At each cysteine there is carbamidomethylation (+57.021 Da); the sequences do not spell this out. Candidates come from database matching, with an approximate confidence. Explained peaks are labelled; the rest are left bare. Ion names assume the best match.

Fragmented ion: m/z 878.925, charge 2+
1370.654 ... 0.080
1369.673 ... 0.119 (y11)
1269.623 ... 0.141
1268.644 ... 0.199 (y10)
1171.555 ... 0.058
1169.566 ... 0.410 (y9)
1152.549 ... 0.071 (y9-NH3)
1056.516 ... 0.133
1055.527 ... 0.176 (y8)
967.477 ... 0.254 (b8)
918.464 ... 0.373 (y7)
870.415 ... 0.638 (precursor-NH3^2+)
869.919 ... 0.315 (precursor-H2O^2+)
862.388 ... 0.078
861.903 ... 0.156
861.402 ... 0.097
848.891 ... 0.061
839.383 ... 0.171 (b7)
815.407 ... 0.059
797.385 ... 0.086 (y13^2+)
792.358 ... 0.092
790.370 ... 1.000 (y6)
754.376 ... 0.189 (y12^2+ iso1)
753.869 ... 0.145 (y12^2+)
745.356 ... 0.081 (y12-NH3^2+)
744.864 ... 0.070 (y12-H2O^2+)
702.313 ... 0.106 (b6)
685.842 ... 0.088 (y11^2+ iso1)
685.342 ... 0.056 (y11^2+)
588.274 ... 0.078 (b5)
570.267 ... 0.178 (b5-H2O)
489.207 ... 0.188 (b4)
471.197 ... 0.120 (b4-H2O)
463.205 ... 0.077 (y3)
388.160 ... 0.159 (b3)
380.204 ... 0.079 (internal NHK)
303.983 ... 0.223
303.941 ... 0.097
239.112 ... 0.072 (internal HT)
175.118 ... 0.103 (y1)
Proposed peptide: YSHTVNHKPMVCQR [confident, 99%]
Mods: only the fixed ones
Molecular formula: C74H117N25O21S2
Theoretical neutral mass: 1755.8297 Da
Explained intensity: 81%
Bonds covered: 10 of 13
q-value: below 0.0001
Protein match: UPF0461 protein C5orf24 (C5orf24, Q7Z6I8)
Species: Homo sapiens
Measured neutral mass: 1755.835 Da

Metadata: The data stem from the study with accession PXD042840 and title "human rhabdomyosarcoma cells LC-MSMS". The biological source of the sample is Homo sapiens. The sample: run type: blank. Digested with trypsin. Tandem mass spectra were obtained on Q Exactive HF by means of HCD fragmentation.